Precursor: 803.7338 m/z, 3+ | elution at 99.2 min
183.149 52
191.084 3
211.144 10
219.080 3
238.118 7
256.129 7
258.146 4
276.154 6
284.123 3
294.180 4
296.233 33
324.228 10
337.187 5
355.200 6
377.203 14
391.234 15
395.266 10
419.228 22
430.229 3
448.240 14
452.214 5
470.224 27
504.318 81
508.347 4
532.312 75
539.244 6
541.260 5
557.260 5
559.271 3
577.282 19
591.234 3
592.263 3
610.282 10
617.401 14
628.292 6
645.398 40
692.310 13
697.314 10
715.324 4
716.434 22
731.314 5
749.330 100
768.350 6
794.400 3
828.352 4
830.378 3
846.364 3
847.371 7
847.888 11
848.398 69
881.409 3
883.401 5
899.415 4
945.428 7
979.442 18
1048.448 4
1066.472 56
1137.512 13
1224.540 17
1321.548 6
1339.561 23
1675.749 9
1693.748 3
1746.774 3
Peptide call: [Gln->pyro-Glu]-QPLPIIAPGTVDSASMVGDEATEK
Match confidence: 99%
Competing matches: nothing close
Mods: cyclisation to pyroglutamate on the N-terminus
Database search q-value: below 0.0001
Taxon: Sordaria macrospora
Ion assignments:
183.149: internal-PL-28
191.084: b2-18
211.144: internal-PL
219.080: internal-SM
238.118: internal-PGT-18
256.129: internal-PGT
258.146: y2-18
276.154: y2
294.180: a3
324.228: internal-LPI
355.200: internal-PGTV
377.203: y3
391.234: a4
395.266: internal-PIIA
419.228: b4
430.229: y4-18
448.240: y4
470.224: internal-PGTVD
504.318: a5
532.312: b5
557.260: internal-PGTVDS
559.271: y5-18
577.282: y5
617.401: a6
645.398: b6
692.310: y6
716.434: b7
731.314: y7-18
749.330: y7
830.378: y8-18
848.398: y8
979.442: y9
1066.472: y10
1137.512: y11
1224.540: y12
1321.548: y13-18
1339.561: y13
1675.749: y17-18
1693.748: y17
1746.774: y18-18

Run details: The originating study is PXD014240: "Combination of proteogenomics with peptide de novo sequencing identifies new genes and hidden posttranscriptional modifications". Source organism: Sordaria macrospora. The sample: strain: R19027 (wild type); genotype: wild type; genome: PRJNA391581; material: mycelium; time: 7 days; medium: BMM liquid medium; method: trypsin digestion, pH 8. The protease here was trypsin.